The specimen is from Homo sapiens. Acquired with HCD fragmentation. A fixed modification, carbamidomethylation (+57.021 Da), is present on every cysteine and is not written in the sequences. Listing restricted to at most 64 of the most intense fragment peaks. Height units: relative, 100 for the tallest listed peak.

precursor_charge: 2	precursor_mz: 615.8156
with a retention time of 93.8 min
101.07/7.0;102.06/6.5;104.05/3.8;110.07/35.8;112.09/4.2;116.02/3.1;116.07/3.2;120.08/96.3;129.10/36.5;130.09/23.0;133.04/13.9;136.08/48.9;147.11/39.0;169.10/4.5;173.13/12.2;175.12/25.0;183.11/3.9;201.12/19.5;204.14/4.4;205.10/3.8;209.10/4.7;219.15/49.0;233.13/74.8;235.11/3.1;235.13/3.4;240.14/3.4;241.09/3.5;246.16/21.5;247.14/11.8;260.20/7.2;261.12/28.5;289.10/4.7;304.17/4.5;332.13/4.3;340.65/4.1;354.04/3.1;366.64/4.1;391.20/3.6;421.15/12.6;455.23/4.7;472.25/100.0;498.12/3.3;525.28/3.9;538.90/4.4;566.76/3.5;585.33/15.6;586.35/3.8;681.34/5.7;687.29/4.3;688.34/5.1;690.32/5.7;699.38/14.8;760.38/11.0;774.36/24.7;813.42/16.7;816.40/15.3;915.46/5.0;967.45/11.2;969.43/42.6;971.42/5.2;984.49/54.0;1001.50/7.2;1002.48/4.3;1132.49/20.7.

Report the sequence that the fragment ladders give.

With a charge of 2+, the precursor at m/z 615.8156 amounts to 1229.617 Da as a neutral molecule.

The y ions, taken from the C-terminus, build up from water plus a proton (19.018):
y1 175.12: +156.10 = R
y2 246.16: +71.04 = A
y4 472.25: +226.09 = possibly E + P
y5 585.33: +113.08 = L/I
y6 699.38: +114.05 = N
y7 813.42: +114.04 = N
y9 984.49: +171.07 = possibly G + N
Final y -> MH+: 246.13 = possibly F + V

The b ladder begins at 1.007 (a proton) and is read from the N-terminus:
b2 247.14: +246.13 = possibly F + V
b3 304.17: +57.03 = G

Across the two ladders, b 304.17 to the complement of y 813.42: 114.04 = N

Result: {246.13}GNNNL{226.09}AR, incomplete where a mass is shown. L is written for L/I.

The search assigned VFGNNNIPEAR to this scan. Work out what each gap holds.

Gap 246.13 -> VF (246.137)
Gap 226.09 -> PE (226.095)
The peptide's calculated mass is 1229.615 Da.

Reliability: 0.99
Annotated peaks:
- y1, 175.12
- y2, 246.16
- y4, 472.25
- y5, 585.33
- y6, 699.38
- y7, 813.42
- y9, 984.49
- b2, 247.14
- b3, 304.17
- y4-NH3, 455.23
- b9-H2O, 967.45
- a2, 219.15
- internal FG, 205.10
- immonium E, 102.06
- immonium R-NH3, 112.09
- immonium F, 120.08